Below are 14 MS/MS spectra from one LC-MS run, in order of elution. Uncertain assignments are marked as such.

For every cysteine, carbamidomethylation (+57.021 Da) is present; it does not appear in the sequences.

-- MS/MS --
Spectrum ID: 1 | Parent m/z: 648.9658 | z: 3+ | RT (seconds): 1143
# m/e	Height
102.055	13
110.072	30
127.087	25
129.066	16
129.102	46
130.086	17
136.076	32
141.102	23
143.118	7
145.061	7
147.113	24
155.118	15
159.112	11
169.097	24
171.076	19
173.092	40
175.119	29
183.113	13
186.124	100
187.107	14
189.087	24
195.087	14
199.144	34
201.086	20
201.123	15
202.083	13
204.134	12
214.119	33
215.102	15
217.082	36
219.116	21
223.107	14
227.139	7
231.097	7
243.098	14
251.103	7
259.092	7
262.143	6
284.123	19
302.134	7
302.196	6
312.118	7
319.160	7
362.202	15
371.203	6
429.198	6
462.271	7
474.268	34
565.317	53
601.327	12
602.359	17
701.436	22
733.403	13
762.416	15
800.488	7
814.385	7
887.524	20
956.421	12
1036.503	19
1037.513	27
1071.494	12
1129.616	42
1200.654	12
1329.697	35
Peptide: TDVSYVNAHGTSTAYNDK selected as M+2, 65%; alternatively none of these, 35%
Explained peaks: 110.072: imm H | 129.102: y1-H2O | 130.086: y1-NH3 | 136.076: imm Y | 147.113: y1 | 189.087: a2 | 217.082: b2 | 262.143: y2 | 814.385: y15²⁺ | 956.421: y9

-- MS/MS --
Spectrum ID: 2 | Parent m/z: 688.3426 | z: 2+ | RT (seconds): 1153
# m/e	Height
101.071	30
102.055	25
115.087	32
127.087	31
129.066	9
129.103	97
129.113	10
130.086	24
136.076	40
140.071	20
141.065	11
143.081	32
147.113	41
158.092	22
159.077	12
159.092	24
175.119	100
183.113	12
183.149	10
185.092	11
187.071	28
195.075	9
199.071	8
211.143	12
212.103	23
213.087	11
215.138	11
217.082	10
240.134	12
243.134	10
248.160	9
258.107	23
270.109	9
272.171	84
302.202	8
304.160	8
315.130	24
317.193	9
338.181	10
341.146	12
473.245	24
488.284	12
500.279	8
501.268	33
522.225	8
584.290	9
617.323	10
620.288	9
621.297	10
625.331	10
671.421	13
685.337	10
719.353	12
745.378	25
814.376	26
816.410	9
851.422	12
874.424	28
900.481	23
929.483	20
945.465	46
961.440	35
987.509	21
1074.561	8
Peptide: QTESPLVENETK selected as M+1, 90%
Taxon: Phaeodactylum tricornutum
Explained peaks: 101.071: a1 | 102.055: imm E | 129.103: y1-H2O | 130.086: y1-NH3 | 147.113: y1 | 212.103: b2-H2O | 213.087: b2-NH3 | 248.160: y2 | 341.146: b3-H2O | 620.288: y5 | 621.297: y5 M+1 | 719.353: y6

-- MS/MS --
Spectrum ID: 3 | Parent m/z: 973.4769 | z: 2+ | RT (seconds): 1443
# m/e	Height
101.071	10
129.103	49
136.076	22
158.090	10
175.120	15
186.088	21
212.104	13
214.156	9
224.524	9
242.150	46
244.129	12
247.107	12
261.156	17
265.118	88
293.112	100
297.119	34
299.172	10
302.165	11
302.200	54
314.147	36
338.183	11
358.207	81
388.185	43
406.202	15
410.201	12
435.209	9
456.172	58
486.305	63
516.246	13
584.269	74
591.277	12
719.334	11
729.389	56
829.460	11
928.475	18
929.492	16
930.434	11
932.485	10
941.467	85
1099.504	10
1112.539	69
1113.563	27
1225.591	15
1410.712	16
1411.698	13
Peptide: EYLQGQIGNPDGADKPNK selected as M+2, 99%
Explained peaks: 101.071: imm Q | 129.103: y1-H2O | 136.076: imm Y | 186.088: internal-QG | 212.104: internal-NP | 214.156: internal-LQ-CO | 242.150: internal-LQ | 244.129: y2-NH3 | 261.156: y2 | 265.118: a2 | 293.112: b2 | 299.172: internal-LQG | 314.147: internal-QGQ | 358.207: y3 | 388.185: b3-H2O | 406.202: b3 | 456.172: internal-PDGAD | 486.305: y4 | 516.246: b4-H2O | 584.269: internal-PDGADK | 591.277: b5 | 719.334: b6 | 729.389: y7 | 941.467: y9 | 1112.539: y11 | 1410.712: y14

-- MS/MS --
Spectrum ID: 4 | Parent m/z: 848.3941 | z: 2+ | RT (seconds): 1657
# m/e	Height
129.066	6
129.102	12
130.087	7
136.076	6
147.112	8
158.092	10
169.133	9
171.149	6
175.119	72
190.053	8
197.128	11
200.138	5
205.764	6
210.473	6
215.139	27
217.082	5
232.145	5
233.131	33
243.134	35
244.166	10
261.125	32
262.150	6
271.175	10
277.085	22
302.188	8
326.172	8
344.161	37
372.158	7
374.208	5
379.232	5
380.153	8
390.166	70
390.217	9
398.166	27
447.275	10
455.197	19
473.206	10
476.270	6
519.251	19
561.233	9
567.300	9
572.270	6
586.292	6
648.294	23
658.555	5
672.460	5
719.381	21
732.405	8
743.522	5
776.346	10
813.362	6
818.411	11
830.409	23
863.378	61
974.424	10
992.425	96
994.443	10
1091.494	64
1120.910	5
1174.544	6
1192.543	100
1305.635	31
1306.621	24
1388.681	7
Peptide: LEM[+15.9949]LTVESQEEQSR selected as M+1, 90%
Taxon: Phaeodactylum tricornutum
Explained peaks: 158.092: y1-NH3 | 175.119: y1 | 215.139: a2 | 217.082: internal-ES | 233.131: internal-M[+15.9949]L-CO | 243.134: b2 | 261.125: internal-M[+15.9949]L | 262.150: y2 | 277.085: internal-EM[+15.9949] | 326.172: b3-CH4SO | 372.158: b3-H2O | 390.166: b3 | 519.251: y4 | 586.292: b5-H2O | 648.294: y5 | 776.346: y6 | 863.378: y7 | 974.424: y8-H2O | 992.425: y8 | 1091.494: y9 | 1192.543: y10 | 1305.635: y11

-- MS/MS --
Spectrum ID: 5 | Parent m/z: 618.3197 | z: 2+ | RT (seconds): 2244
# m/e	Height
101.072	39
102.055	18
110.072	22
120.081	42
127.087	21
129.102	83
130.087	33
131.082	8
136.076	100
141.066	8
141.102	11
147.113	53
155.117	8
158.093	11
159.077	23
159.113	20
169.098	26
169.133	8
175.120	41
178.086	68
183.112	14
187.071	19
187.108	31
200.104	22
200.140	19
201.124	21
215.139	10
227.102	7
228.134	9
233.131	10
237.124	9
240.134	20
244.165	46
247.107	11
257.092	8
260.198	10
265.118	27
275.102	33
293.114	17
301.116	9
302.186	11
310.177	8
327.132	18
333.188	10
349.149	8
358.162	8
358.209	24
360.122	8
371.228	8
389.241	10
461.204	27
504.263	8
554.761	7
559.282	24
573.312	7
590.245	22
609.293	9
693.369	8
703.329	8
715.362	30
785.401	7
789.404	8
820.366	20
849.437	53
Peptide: VSAQPTFDEIK selected as M+1, 99%
Taxon: Phaeodactylum tricornutum
Explained peaks: 101.072: imm Q | 102.055: imm E | 120.081: imm F | 129.102: y1-H2O | 130.087: y1-NH3 | 147.113: y1 | 159.113: a2 | 169.098: b2-H2O | 187.108: b2 | 240.134: b3-H2O | 260.198: y2 | 358.162: internal-DEI | 371.228: y3-H2O | 389.241: y3 | 461.204: internal-PTFD | 504.263: y4 | 559.282: y10-H2O²⁺ | 590.245: internal-PTFDE | 703.329: internal-PTFDEI | 849.437: y7

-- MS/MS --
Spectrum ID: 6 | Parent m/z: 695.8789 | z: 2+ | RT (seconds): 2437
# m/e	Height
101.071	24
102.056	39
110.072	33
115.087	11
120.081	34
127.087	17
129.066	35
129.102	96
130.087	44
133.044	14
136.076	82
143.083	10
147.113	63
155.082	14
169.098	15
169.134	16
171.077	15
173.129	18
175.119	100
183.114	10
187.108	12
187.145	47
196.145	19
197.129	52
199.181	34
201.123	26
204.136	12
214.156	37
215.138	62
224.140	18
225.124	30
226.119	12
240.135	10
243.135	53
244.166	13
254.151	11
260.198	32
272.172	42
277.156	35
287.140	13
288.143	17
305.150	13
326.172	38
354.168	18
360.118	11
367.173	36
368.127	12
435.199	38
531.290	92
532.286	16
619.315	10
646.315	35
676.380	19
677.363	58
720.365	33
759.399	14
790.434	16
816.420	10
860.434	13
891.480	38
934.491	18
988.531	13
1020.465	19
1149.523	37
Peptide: LETLTITSEK[+43.0058]GR, 90%
Taxon: Phaeodactylum tricornutum
Explained peaks: 102.056: imm E | 175.119: y1 | 215.138: a2 | 225.124: b2-H2O | 243.135: b2 | 326.172: b3-H2O | 532.286: y4 | 619.315: y5 | 720.365: y6 | 816.420: y7-NH3 | 934.491: y8 | 988.531: b9

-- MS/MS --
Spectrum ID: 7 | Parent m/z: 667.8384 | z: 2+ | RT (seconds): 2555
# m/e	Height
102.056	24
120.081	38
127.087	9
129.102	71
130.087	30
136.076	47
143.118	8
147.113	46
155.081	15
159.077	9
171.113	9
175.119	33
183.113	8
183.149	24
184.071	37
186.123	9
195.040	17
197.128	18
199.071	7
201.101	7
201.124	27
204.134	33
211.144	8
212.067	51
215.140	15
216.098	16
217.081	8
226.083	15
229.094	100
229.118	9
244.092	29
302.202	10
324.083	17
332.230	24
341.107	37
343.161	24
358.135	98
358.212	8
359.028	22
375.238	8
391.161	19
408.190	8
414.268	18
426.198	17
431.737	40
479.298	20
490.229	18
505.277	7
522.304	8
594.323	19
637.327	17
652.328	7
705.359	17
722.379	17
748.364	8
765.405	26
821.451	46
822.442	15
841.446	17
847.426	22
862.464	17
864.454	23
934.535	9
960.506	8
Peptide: NNEIVQDFK[+43.0058]GK, 45%; alternatively none of these, 55%
Explained peaks: 102.056: imm E | 120.081: imm F | 129.102: y1-H2O | 130.087: y1-NH3 | 147.113: y1 | 186.123: y2-H2O | 201.101: a2 | 204.134: y2 | 212.067: b2-NH3 | 229.094: b2 | 341.107: b3-NH3 | 343.161: internal-VQD | 358.135: b3 | 358.212: y3-NH3 | 375.238: y3 | 391.161: internal-QDF | 490.229: internal-VQDF | 505.277: y4-NH3 | 522.304: y4 | 637.327: y5 | 748.364: y6-NH3 | 847.426: y7-NH3 | 864.454: y7 | 960.506: y8-NH3

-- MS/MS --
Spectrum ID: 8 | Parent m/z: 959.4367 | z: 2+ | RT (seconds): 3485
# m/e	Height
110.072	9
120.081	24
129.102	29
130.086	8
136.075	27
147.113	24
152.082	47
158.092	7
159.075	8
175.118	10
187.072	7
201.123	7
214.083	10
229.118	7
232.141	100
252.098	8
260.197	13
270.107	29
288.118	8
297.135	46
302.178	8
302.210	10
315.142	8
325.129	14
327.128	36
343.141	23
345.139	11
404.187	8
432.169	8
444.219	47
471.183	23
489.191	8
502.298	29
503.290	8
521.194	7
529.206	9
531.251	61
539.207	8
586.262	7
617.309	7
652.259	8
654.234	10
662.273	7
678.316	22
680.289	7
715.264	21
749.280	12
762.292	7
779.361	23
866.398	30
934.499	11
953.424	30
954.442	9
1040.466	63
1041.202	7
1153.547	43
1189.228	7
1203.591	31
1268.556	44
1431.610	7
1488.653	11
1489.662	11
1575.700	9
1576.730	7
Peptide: [+42.0106]-HYGEGEPGDLGFDGGQLK, 35%; alternatively none of these, 65%
Explained peaks: 110.072: imm H | 120.081: imm F | 129.102: y1-H2O | 130.086: y1-NH3 | 136.075: imm Y | 147.113: y1 | 152.082: a1 | 260.197: y2 | 270.107: internal-PGD | 315.142: a2 | 325.129: b2-H2O | 343.141: b2 | 502.298: y5 | 529.206: b4 | 715.264: b6 | 779.361: y16-H2O²⁺ | 934.499: y9 | 1203.591: y12 | 1575.700: y16

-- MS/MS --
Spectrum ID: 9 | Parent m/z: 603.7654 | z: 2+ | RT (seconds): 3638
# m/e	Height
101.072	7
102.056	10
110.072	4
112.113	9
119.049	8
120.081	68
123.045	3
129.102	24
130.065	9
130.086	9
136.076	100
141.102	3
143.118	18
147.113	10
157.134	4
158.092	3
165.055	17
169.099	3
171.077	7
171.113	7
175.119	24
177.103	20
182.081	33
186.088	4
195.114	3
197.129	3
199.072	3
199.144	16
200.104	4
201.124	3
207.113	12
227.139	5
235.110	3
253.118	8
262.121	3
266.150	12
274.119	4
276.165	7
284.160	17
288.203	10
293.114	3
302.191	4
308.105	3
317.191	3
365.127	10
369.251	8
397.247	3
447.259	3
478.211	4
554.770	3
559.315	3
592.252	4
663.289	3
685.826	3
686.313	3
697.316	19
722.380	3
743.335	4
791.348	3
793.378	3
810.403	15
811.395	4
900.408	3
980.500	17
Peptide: FCGINAQYAY, 95%
Taxon: Phaeodactylum tricornutum | Peptide ends: one end was not made by the enzyme
Explained peaks: 101.072: imm Q | 120.081: imm F | 136.076: imm Y | 182.081: y1 | 253.118: y2 | 308.105: b2 | 365.127: b3 | 478.211: b4 | 592.252: b5 | 663.289: b6 | 791.348: b7

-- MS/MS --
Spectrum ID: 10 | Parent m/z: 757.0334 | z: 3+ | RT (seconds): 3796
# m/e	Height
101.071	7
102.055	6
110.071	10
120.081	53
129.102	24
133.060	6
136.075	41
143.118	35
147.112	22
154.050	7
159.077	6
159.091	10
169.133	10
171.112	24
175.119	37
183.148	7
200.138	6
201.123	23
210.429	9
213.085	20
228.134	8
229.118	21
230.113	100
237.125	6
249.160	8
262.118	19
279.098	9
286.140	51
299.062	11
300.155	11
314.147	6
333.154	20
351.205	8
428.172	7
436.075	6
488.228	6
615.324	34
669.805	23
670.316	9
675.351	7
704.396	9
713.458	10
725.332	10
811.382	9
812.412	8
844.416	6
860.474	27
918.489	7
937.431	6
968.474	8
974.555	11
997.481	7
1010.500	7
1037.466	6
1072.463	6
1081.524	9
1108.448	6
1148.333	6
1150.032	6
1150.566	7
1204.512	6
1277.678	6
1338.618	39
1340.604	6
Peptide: AVDLAFNAQPEDANHTWNVR selected as M+1, 85%; alternatively none of these, 15%
Taxon: Phaeodactylum tricornutum
Explained peaks: 101.071: imm Q | 102.055: imm E | 110.071: imm H | 120.081: imm F | 143.118: a2 | 159.091: imm W | 171.112: b2 | 175.119: y1 | 286.140: b3 | 300.155: internal-DLA | 314.147: internal-NAQ | 333.154: internal-AFN | 669.805: y11²⁺ | 675.351: y5 | 725.332: y12-NH3²⁺ | 812.412: y6 | 997.481: y8 | 1010.500: b10-NH3 | 1338.618: y11

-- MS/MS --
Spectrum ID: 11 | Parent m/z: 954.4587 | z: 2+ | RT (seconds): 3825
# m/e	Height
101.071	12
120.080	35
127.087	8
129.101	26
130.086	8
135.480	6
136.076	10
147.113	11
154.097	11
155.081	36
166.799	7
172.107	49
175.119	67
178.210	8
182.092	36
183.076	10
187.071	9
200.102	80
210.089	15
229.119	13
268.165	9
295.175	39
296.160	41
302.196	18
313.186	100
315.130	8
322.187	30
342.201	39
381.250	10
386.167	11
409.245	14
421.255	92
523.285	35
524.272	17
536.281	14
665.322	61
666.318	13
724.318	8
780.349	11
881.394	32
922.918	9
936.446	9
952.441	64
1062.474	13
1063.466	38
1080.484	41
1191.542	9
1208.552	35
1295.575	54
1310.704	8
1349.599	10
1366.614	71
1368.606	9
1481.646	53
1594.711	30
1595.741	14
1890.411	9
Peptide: QALLDASQQATDEDVFR selected as M+1, 99%
Taxon: Phaeodactylum tricornutum
Explained peaks: 101.071: a1 | 120.080: imm F | 172.107: a2 | 175.119: y1 | 182.092: b2-H2O | 183.076: b2-NH3 | 187.071: internal-DA | 200.102: b2 | 229.119: internal-LD | 295.175: b3-H2O | 296.160: b3-NH3 | 313.186: b3 | 322.187: y2 | 342.201: internal-LLD | 409.245: b4-NH3 | 421.255: y3 | 523.285: b5-H2O | 524.272: b5-NH3 | 536.281: y4 | 665.322: y5 | 780.349: y6 | 881.394: y7 | 952.441: y8 | 1062.474: y9-H2O | 1063.466: y9-NH3 | 1080.484: y9 | 1208.552: y10 | 1295.575: y11 | 1349.599: y12-NH3 | 1366.614: y12 | 1481.646: y13 | 1594.711: y14

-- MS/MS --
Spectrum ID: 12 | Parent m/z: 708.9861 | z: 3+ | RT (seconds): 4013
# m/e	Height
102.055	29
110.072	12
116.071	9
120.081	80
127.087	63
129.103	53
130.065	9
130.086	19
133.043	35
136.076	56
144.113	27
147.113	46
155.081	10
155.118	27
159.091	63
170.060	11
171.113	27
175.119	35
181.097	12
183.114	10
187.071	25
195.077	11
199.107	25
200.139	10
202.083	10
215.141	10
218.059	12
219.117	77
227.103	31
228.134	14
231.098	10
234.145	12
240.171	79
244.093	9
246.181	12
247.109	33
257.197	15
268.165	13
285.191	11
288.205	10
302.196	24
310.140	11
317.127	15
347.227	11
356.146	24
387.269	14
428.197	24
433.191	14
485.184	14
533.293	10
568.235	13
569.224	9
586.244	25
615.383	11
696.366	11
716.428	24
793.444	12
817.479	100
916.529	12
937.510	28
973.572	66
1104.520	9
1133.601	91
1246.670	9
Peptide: M[+15.9949]VWPTEEMAAEHYADLSK selected as M+1, 85%; alternatively none of these, 15%
Taxon: Phaeodactylum tricornutum
Explained peaks: 102.055: imm E | 110.072: imm H | 129.103: y1-H2O | 130.086: y1-NH3 | 136.076: imm Y | 147.113: y1 | 159.091: imm W | 183.114: b2-CH4SO | 219.117: a2 | 234.145: y2 | 247.109: b2 | 347.227: y3 | 433.191: b3 | 533.293: y5 | 696.366: y6 | 1104.520: y10

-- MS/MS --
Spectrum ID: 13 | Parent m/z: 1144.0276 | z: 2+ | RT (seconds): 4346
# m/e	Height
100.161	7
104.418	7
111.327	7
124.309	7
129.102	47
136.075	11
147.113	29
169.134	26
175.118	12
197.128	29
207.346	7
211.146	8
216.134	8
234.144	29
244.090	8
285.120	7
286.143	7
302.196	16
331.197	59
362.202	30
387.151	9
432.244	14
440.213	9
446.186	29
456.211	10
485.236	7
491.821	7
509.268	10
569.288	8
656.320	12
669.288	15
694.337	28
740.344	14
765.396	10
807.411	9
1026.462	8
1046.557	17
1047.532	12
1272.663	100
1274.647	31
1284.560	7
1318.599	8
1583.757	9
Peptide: GSDPVLGVEM[+15.9949]ASTGEVACFGASK selected as M+2, 90%
Taxon: Phaeodactylum tricornutum
Explained peaks: 129.102: y1-H2O | 147.113: y1 | 216.134: y2-H2O | 234.144: y2 | 362.202: y4 | 456.211: b5 | 509.268: y5 | 569.288: b6 | 740.344: y7

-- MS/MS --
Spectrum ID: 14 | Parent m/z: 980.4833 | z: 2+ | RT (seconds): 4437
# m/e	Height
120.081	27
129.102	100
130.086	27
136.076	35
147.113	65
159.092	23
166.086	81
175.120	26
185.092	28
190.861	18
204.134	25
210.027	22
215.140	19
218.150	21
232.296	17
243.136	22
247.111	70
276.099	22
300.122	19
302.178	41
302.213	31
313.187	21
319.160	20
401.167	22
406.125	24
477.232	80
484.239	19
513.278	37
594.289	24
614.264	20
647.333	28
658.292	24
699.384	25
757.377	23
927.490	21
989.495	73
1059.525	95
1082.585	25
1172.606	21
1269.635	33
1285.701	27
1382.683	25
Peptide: VM[+15.9949]EEALDQVLDSVGHTAK selected as M+2, 90%
Taxon: Phaeodactylum tricornutum
Explained peaks: 129.102: y1-H2O | 130.086: y1-NH3 | 147.113: y1 | 218.150: y2 | 247.111: b2 | 406.125: internal-M[+15.9949]EE | 513.278: y5 | 699.384: y7 | 927.490: y9 | 1269.635: y12

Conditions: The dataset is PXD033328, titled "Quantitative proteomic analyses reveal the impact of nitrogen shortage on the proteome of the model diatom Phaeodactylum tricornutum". Derived from Phaeodactylum tricornutum. 20 µg protein stacked in NuPAGE gel, in-gel trypsin digestion, tip-based strong cation exchange into 4 fractions, C18 desalting; nanoLC (Reprosil C18, 140 min gradient) on Q Exactive HF, data-dependent MS/MS. Experimental condition: strain: Pt1 CCMP2561; material: cells; time: 7 days. Peptides were generated by digestion with trypsin. Note that the data were acquired on Q Exactive HF with HCD fragmentation.